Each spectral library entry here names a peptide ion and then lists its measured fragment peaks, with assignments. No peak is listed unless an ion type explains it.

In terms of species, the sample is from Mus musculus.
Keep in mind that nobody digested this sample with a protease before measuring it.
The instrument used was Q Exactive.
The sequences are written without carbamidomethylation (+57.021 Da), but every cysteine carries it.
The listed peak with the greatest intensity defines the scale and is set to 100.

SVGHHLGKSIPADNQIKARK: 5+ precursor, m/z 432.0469
101.072 1 immonium Q
110.072 5 immonium H
129.102 14 y1-H2O
147.113 1 y1
159.113 31 a2
167.094 1 int(GH-CO)
169.097 2 b2-H2O
187.108 5 b2
195.088 4 int(GH)
251.152 4 int(HL)
374.251 1 y3
429.269 4 y7 2+
443.238 1 b9-H2O 2+
502.346 4 y4
562.315 3 y10-NH3 2+
615.432 2 y5
972.557 6 y8
1043.599 15 y9
1140.648 100 y10
1776.026 4 y16
1970.094 14 y18
Confidence: high, 99%

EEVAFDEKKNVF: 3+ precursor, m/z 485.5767
102.055 16 a1
120.081 89 immonium F
143.117 17 int(VA-CO)
166.086 30 y1
171.112 16 int(VA)
191.117 37 int(AF-CO)
219.112 12 int(AF)
231.097 15 a2
241.081 27 b2-H2O
259.091 9 b2
263.102 8 int(FD)
265.154 6 y2
334.138 7 int(AFD)
340.149 21 b3-H2O
371.238 7 int(KKN)
507.295 6 y4
635.388 10 y5
746.412 17 y6-H2O
764.428 23 y6
861.443 37 y7-H2O
879.454 57 y7
1026.521 100 y8
1196.623 74 y10
1307.656 10 y11-H2O
Confidence: high, 99%